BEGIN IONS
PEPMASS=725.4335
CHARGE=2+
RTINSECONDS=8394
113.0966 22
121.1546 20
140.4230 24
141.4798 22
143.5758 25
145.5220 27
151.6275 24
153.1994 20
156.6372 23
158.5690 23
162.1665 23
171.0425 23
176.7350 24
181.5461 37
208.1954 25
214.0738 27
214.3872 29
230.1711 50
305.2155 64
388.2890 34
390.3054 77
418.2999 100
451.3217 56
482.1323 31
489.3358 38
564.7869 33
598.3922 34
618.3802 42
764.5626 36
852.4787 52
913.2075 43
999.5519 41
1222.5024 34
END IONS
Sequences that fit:
- [+304.2071]-IAEYAFK[+304.2071] - 98%
Molecular formula: C57[13C]14H110N10[15N]4O17; Calculated monoisotopic mass: 1448.8524 Da; Precursor mass error: +0.0 ppm; Matched intensity: 43%; Bond coverage: 5 of 6; Protein match: Isocitrate dehydrogenase [NAD] subunit gamma 1, mitochondrial (Idh3g, P70404); Residues: 200-206; Species: Mus musculus; Precursor neutral mass: 1448.852 Da; Order taken from the database: Y4-A5
Peak identities: 418.2999 b1, 390.3054 a1, 305.2155 cleaved tag, 451.3217 y1, 852.4787 b5, 618.3802 b3, 999.5519 b6, 489.3358 b2, 598.3922 y2

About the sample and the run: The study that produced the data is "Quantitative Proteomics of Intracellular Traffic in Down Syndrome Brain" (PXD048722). Species: Mus musculus. Recorded for this sample: strain: Ts65Dn x B6C3F1 offspring; material: cerebral cortex synaptic fraction; extract: Triton-insoluble synaptic fraction. Cleaved with trypsin. The mass spectrometer was Orbitrap Fusion.